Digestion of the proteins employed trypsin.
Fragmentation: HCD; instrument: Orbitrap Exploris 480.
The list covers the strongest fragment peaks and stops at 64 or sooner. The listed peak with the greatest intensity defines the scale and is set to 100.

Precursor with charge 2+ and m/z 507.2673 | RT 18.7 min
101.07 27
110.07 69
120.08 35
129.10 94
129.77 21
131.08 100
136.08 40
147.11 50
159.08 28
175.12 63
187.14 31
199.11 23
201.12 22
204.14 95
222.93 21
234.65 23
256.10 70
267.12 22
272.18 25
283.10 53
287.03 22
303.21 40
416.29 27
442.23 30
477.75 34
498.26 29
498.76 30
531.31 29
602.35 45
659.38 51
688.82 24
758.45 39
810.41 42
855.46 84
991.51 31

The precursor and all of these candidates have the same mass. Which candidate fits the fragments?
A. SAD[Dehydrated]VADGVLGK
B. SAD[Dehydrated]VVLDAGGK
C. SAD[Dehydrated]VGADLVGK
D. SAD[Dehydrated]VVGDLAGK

C
Matches (b and y ions) = 9 for A, 8 for B, 11 for C and 8 for D.

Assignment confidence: strong
Peak labels: 131.08 [a2] | 204.14 [y2] | 129.10 [y1-H2O] | 855.46 [y9] | 256.10 [b3] | 659.38 [y7] | 147.11 [y1] | 602.35 [y6] | 810.41 [b9] | 303.21 [y3] | 758.45 [y8] | 498.76 [p-NH3²⁺] | 159.08 [b2] | 416.29 [y4]